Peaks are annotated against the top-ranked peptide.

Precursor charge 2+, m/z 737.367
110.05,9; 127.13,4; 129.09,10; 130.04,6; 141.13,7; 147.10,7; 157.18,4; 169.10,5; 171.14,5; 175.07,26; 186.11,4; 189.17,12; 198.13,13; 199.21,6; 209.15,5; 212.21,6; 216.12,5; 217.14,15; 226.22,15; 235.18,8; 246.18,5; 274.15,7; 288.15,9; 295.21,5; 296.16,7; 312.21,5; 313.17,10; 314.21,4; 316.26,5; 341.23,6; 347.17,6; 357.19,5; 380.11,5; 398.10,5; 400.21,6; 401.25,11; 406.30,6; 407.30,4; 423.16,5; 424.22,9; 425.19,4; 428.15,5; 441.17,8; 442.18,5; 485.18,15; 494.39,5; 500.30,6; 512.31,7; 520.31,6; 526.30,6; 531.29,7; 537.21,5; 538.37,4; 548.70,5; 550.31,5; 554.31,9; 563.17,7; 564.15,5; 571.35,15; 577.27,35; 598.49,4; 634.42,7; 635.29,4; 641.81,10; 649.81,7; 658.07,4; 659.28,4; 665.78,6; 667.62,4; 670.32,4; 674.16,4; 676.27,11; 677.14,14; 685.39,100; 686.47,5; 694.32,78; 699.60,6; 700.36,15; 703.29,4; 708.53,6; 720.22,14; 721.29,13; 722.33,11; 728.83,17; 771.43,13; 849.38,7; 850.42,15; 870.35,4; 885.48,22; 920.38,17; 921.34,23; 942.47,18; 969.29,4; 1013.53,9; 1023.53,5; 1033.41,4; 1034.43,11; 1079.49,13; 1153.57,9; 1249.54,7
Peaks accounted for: 175.07 -> y1 +R | 246.18 -> y2 +A | 347.17 -> y3 +T | 563.17 -> y5 +SE | 634.42 -> y6 +A | 849.38 -> y8 +QS | 920.38 -> y9 +A | 1033.41 -> y10 +L | 226.22 -> b2 +(+26)-QA | 313.17 -> b3 +S | 441.17 -> b4 +Q | 554.31 -> b5 +L | 703.29 -> y7-H2O | 209.15 -> b2-NH3 | 295.21 -> b3-H2O | 296.16 -> b3-NH3 | 423.16 -> b4-H2O | 424.22 -> b4-NH3 | 537.21 -> b5-NH3 | 127.13 -> a1 | 198.13 -> a2 | 526.30 -> a5
Leading candidate: (+26)-QASQLAQSASETAR (confidence 0.80)
Neutral mass: 1472.719 Da

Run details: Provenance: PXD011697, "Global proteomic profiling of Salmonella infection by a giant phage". The origin of the sample is Salmonella phage SPN3US. Recorded for this sample: material: cells; medium: M9CA medium with glucose. Proteins were subjected to digestion with trypsin. Spectra were acquired on Orbitrap Fusion Lumos. Fragment tolerance: 0.5 m/z.